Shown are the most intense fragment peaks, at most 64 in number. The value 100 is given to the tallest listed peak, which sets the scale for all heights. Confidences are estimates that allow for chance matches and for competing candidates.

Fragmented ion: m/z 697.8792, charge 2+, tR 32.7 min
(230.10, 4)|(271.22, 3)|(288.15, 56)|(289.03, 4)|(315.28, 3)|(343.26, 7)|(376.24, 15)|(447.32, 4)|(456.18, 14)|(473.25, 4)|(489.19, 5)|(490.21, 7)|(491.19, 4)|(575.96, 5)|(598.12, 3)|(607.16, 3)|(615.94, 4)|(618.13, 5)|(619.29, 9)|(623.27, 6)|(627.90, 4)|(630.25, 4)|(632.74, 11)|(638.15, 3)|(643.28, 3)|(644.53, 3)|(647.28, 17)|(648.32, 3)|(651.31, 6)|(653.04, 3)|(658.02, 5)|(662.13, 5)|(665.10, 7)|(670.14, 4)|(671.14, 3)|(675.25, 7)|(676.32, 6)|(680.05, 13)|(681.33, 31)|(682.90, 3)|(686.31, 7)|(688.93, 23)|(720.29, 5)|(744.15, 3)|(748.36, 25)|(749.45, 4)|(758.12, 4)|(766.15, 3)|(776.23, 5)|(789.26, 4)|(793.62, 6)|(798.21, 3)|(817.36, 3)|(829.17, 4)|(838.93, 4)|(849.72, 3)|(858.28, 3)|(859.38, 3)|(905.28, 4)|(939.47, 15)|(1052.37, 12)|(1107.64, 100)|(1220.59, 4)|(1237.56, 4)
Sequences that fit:
  (+229.16)-IFEEPFDIR (confidence 0.99)
Modifications: a TMT 6/10/11-plex tag on the N-terminus
Precursor mass error: -0.4 ppm
Matched intensity: 50%
Bond coverage: 6 of 8
From protein: ATP-dependent 6-phosphofructokinase, platelet type (PFKP, Q01813)
Precursor neutral mass: 1393.744 Da
Termini: one end was not made by the enzyme
Fragment ions:
288.15 → y2+
343.26 → b1+
490.21 → b2+
619.29 → b3+
630.25 → y5-NH3+
647.28 → y5+
648.32 → y5+ isotope
688.93 → prec-H2O++
748.36 → b4+
749.45 → b4+ isotope
776.23 → y6+
905.28 → y7+
1052.37 → y8+
1107.64 → b7+
1220.59 → b8+

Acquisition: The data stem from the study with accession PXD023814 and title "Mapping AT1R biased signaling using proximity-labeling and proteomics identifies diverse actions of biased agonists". Sample origin: Homo sapiens. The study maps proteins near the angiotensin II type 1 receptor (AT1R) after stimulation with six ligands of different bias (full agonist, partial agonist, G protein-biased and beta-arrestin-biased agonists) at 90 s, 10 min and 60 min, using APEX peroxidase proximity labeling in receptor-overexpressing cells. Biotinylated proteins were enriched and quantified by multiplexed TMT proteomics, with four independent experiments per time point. Experimental condition: material: cells (streptavidin-enriched proximity-labeled proteins); genotype: doxycycline-inducible AT1R-APEX overexpression; extract: biotin-streptavidin enrichment; method: TMT multiplexed labeling, Orbitrap. Proteins were proteolysed with trypsin. Peptides were fragmented with CID. MS2 resolution: low (0.5 m/z tolerance).